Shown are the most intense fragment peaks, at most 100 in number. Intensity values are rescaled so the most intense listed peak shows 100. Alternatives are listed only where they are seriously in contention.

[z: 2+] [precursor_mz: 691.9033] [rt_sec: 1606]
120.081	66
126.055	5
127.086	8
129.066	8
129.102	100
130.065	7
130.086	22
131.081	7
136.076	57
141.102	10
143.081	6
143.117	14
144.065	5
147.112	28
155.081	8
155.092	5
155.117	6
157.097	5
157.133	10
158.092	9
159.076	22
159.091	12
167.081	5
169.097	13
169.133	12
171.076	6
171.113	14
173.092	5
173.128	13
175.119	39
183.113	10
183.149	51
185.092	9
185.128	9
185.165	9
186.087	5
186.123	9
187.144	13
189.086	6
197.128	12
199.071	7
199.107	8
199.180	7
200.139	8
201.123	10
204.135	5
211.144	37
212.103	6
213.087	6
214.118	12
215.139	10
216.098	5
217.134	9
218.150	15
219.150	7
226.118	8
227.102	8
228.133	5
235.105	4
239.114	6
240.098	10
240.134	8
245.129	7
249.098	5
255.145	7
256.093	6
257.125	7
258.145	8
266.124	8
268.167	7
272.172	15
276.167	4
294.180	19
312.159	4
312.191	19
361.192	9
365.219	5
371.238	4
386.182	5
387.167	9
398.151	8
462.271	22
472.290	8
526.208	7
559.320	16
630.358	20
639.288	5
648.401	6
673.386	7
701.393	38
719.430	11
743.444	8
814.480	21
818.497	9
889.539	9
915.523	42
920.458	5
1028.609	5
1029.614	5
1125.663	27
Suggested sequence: TGVPLTIAASTVPR
How sure: firm, 99%
Modifications: none | Chemical formula: C61H107N17O19 | Precursor mass error: -0.6 ppm | Share of listed intensity explained: 26% | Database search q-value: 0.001 | Observed mass: 1381.792 Da | Order taken from the database: T1-G2
Ions assigned:
131.081,a2
158.092,y1-17
159.076,b2
175.119,y1
240.134,b3-18
255.145,y2-17
258.145,b3
272.172,y2
294.180,int(PLT-18)
312.191,int(PLT)
371.238,y3
472.290,y4
559.320,y5
630.358,y6
701.393,y7
814.480,y8
915.523,y9
1028.609,y10
1029.614,y10+i
1125.663,y11

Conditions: The sample: organism: polyphosphate accumulating organism enrichment (Ca. Accumulibacter, Dechloromonas); material: extracellular polymeric substances of enrichment biomass; treatment: 13C-acetate labelling; medium: mineral medium with acetate and yeast extract; setting: anaerobic-aerobic sequencing batch reactor, end of aerobic phase; extract: alkaline EPS extraction (0.1 M NaOH, 80 °C). The proteins were cleaved with trypsin. Instrument: Q Exactive (fragmentation by HCD).